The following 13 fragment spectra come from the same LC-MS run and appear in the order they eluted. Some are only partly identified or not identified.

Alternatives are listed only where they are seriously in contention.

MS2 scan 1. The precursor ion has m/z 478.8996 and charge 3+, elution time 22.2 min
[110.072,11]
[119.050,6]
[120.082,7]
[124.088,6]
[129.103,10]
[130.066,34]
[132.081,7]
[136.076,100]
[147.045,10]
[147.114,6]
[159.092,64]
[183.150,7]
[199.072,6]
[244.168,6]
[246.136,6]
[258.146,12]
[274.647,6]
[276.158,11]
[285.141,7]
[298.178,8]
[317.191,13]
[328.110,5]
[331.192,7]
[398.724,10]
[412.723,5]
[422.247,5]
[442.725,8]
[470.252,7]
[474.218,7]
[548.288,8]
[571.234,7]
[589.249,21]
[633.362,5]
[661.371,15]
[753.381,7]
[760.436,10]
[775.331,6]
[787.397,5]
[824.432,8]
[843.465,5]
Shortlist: {"FHSFYPWHTGR": "60%", "something unlisted": "40%"}
Fragment assignments:
immonium H	110.072
immonium F	120.082
immonium Y	136.076
immonium W	159.092
y4	470.252
b7-18(2+)	474.218
y6	753.381

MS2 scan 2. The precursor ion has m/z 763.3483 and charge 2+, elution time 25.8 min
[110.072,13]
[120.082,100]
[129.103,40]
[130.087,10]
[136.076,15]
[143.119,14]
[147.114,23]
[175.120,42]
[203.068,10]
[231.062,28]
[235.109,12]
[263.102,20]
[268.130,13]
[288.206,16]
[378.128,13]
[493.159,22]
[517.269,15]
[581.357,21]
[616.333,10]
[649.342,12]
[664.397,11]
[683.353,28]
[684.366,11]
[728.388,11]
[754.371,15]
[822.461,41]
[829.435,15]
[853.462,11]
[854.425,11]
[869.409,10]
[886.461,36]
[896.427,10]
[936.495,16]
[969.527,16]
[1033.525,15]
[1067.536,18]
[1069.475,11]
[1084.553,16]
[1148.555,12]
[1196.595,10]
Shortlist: {"DDFDFGTM[Oxidation]GHVIR": "99%"}
Fragment assignments:
immonium H	110.072
immonium F	120.082
y1	175.120
a2	203.068
b2	231.062
DF-28 internal	235.109
DF internal	263.102
y2	288.206
b3	378.128
b4	493.159
y9(2+)	517.269
y5	581.357
y6-64	664.397
y6	728.388
y8-64	822.461
y7	829.435
y8	886.461
y9-64	969.527
y9	1033.525
y10-64	1084.553
y10	1148.555

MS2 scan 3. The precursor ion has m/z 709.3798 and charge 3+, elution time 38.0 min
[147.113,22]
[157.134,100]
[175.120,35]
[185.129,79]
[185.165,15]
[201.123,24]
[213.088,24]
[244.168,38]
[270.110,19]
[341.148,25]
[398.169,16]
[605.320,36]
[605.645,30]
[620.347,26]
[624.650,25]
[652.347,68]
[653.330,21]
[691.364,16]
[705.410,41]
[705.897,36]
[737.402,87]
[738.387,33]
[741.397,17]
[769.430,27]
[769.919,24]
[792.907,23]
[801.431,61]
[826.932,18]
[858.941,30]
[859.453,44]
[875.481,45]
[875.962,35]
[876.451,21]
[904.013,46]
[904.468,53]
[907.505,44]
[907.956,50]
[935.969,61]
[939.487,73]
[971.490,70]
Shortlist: {"ALAGPDQGITEILM[Oxidation]NRPSAR": "90%"}
Fragment assignments:
a2	157.134
y1	175.120
b2	185.129
PD internal	213.088
GPD internal	270.110
PDQ internal	341.148
GPDQ internal	398.169
y11-64(2+)	620.347
y11(2+)	652.347
b7	653.330
y13(2+)	737.402
y14-64(2+)	769.430
y14-17(2+)	792.907
y14(2+)	801.431
y15(2+)	858.941
y17(2+)	935.969
y18(2+)	971.490

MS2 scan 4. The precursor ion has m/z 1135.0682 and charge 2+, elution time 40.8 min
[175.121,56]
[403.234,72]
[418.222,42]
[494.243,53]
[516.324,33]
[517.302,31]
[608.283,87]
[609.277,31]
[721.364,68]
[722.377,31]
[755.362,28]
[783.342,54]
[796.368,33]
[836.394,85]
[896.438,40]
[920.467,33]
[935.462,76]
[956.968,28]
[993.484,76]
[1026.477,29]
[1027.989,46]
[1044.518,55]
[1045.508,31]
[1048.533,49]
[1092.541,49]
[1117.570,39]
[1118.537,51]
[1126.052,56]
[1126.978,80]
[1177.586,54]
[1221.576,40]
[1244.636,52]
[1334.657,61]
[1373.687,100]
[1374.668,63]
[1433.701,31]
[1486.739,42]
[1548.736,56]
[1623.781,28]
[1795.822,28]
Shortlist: {"TIC[Carbamidomethyl]VGDHIESINGENIVGWR": "90%"}
Fragment assignments:
y1	175.121
y3	418.222
b7	783.342
b8	896.438
y18(2+)	1027.989
y9	1044.518
parent-18(2+)	1126.052
y11	1244.636
y12	1373.687
y13	1486.739

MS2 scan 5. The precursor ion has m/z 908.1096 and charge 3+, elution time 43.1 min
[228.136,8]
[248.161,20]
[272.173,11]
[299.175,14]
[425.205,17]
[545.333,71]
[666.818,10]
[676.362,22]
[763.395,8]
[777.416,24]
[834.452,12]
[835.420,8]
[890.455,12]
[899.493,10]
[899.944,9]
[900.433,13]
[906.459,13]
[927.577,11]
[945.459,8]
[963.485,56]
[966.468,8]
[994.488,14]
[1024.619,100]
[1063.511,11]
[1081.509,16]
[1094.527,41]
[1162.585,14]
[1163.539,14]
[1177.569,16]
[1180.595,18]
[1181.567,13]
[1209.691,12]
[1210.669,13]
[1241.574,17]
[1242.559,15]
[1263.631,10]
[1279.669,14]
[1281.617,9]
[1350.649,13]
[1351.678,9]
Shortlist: {"GLQVVEHAC[Carbamidomethyl]SVTSLM[Oxidation]MGETMPSITK": "98%"}
Fragment assignments:
QV internal	228.136
y2	248.161
b3	299.175
y5	545.333
y6	676.362
b7	763.395
y7	777.416
b8	834.452
y8	906.459
y9-18	945.459
y9	963.485
b9	994.488
b10-18	1063.511
b10	1081.509
y10	1094.527
b11-18	1162.585
b11-17	1163.539
y11-64	1177.569
b11	1180.595
y11	1241.574
b12-18	1263.631
b12	1281.617
b13-18	1350.649

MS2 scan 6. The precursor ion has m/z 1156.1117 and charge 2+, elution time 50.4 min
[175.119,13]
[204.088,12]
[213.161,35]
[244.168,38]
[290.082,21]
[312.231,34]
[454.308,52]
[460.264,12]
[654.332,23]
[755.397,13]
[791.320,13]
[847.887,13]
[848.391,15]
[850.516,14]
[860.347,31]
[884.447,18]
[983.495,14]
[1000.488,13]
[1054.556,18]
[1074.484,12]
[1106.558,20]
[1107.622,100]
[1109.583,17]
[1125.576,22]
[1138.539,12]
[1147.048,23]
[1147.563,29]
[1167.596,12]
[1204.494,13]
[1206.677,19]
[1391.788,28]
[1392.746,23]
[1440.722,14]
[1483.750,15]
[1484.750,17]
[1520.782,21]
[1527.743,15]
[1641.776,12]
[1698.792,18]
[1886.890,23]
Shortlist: {"VLVIGMGNSGTDIAVEASHLAEK": "90%"}
Fragment assignments:
b2	213.161
b3	312.231
y7	755.397
y8	884.447
y20(2+)	1000.488
y10	1054.556
y22(2+)	1106.558
y14	1440.722
y15	1527.743
y16	1641.776
y19	1886.890

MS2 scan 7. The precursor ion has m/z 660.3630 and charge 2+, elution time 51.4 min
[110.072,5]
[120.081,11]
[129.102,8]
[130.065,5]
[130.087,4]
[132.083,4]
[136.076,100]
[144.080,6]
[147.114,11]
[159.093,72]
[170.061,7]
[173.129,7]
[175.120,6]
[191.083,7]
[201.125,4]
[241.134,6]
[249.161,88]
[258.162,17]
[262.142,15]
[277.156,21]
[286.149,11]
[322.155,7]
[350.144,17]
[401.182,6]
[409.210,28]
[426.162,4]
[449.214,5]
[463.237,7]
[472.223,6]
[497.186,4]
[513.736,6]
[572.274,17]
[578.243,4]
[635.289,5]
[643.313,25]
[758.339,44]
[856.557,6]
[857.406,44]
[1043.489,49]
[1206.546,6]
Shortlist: {"[Gln->pyro-Glu]-QQSHNILDLLR": "60%", "something unlisted": "40%"}
Fragment assignments:
immonium H	110.072
y1	175.120
b5	578.243
Looks chimeric with: LYWVDAYFDK, 2+, precursor 660.33. Ions: y1 147.114, y2 262.142, b2 277.156, y3 409.210, b3 463.237, y4 572.274, y5 643.313, y6 758.339, y7 857.406, y8 1043.489, y9 1206.546

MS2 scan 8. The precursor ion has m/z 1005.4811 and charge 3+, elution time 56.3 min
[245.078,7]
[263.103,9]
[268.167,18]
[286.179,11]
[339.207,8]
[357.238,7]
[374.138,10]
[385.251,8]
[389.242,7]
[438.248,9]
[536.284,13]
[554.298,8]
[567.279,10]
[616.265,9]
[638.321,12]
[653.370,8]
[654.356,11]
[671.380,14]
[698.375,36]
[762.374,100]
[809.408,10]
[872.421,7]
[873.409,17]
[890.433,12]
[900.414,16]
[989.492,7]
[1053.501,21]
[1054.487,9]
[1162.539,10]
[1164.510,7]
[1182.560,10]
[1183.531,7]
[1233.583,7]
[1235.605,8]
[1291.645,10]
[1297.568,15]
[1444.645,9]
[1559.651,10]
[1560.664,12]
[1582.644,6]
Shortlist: {"VSVVANTPSGPVEAFDFDEYQPEM[Oxidation]LEK": "90%"}
Fragment assignments:
DE internal	245.078
FD internal	263.103
b3-18	268.167
b3	286.179
PEM[Oxidation] internal	374.138
b4	385.251
y3	389.242
y4	536.284
PSGPVE internal	567.279
b7-18	653.370
b7-17	654.356
b7	671.380
y6-64	698.375
y6	762.374
y7-18	872.421
y7-17	873.409
y7	890.433
y8	1053.501
y9	1182.560
b14-17	1291.645
y10	1297.568
y11	1444.645
y12	1559.651
y12 iso1	1560.664

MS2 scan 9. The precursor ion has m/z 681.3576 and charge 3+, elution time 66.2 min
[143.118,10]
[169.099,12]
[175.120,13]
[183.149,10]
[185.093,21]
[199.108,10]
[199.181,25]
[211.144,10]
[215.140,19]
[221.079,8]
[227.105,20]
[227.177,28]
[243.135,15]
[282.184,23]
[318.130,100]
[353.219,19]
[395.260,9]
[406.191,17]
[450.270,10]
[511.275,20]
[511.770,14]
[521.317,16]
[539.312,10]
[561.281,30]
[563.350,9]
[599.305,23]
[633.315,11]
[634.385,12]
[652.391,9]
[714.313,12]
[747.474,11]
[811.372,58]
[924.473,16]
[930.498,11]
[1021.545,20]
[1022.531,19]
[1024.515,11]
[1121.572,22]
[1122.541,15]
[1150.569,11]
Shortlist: {"ELVYTITTPPFFSFSHR": "90%"}
Fragment assignments:
y1	175.120
a2	215.140
b2	243.135
y9(2+)	561.281
y5	633.315
y8	1024.515
y9	1121.572

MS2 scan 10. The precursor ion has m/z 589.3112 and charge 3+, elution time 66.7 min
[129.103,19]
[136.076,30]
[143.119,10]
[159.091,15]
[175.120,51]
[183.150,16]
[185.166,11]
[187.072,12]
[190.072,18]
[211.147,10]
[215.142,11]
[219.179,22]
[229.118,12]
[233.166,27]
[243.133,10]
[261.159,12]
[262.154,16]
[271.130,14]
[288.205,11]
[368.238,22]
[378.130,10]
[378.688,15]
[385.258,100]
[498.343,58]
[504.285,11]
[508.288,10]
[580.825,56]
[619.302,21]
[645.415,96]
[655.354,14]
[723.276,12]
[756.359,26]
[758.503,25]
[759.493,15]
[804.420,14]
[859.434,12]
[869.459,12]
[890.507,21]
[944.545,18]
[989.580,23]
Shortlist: {"YSVEEDVGELFIPIR": "99%"}
Fragment assignments:
immonium Y	136.076
y1	175.120
IP-28 internal	183.150
GE internal	187.072
IP internal	211.147
VE internal	229.118
LF-28 internal	233.166
LF internal	261.159
y2	288.205
y3-17	368.238
y3	385.258
y4	498.343
y5	645.415
y6	758.503

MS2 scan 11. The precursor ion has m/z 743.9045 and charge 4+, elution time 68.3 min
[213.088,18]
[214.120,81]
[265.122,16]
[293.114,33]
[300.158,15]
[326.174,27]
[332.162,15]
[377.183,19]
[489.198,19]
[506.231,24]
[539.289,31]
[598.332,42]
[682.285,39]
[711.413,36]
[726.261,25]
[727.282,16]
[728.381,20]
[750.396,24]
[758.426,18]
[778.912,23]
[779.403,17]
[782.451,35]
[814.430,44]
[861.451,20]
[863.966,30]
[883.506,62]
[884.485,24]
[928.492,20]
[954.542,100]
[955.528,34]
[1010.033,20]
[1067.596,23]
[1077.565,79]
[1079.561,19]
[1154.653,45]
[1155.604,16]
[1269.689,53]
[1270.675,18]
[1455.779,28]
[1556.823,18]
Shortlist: {"ADIINVVNGPITYSPDILPMVGPHQGVR": "60%", "something unlisted": "40%"}
Fragment assignments:
b3	300.158
y10(2+)	539.289
y7	750.396
y10	1077.565
Looks chimeric with: VNYEVATWDSIATALSLNHK, 3+, precursor 744.72. Ions: b2 214.120, b3 377.183, y5 598.332, y6 711.413, y7 782.451, y9 954.542, y11 1154.653

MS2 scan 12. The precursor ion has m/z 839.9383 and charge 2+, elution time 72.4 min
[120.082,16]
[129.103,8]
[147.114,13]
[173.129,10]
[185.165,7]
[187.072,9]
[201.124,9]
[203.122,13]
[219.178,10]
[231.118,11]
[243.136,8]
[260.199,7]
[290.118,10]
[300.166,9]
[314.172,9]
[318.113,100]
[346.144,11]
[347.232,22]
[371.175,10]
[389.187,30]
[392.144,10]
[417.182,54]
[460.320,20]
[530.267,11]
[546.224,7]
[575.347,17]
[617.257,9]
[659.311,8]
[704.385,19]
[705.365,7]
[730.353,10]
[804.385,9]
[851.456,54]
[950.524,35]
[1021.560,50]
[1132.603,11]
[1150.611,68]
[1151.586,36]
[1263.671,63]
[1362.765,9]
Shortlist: {"SIMTYVAQFLQYSK": "60%", "something unlisted": "40%"}
Fragment assignments:
immonium F	120.082
y1-18	129.103
y1	147.114
a2	173.129
b2	201.124

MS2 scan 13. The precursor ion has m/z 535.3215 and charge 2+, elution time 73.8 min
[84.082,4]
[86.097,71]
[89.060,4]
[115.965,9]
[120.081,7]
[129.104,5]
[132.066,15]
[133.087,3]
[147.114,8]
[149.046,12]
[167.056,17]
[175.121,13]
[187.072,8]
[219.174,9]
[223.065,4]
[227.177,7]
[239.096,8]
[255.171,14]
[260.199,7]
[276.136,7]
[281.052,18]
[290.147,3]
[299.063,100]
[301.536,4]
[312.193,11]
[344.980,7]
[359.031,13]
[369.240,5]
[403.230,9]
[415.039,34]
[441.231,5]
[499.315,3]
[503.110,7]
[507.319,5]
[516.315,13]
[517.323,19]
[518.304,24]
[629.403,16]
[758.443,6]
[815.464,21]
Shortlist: {"HRFLLLDR": "98%"}
Fragment assignments:
immonium L/I	86.097
immonium F	120.081
y1	175.121
y2	290.147
y3	403.230
b3	441.231
y4	516.315
y5	629.403
y6-18	758.443

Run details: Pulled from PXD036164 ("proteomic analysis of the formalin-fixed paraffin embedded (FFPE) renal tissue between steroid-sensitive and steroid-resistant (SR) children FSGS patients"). This one is from Homo sapiens. Sample conditions: material: kidney biopsy, formalin-fixed paraffin-embedded; clinical group: focal segmental glomerulosclerosis (children). Enzyme: trypsin. Setup: Q Exactive HF, HCD.